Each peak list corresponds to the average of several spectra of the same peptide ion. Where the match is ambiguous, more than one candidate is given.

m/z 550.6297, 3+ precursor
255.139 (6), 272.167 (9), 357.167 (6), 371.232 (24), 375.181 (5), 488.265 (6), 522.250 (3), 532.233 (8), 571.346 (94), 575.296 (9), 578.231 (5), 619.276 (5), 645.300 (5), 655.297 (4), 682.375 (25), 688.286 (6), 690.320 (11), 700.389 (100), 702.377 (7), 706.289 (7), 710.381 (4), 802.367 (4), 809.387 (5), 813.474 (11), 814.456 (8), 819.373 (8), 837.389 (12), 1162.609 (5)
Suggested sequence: SSSLISDFIESIVPR (prob. 99%)
PTMs: none; Chemical formula: C73H120N18O25; Intensity explained: 84%; Backbone bonds with an ion: 9 of 14; Residues the ladder does not order: S1-L4, S11-I12, P14-R15
Peaks accounted for:
- y6, 700.389
- y5, 571.346
- y6-18, 682.375
- y3, 371.232
- b8, 837.389
- b7, 690.320
- y7, 813.474
- b6, 575.296
- y2, 272.167
- b8-18, 819.373
- b5, 488.265
- y2-17, 255.139
- b4-18, 357.167
- b4, 375.181
- a8, 809.387
- y10, 1162.609

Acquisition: Derived from Zea mays. Fragmentation | CID.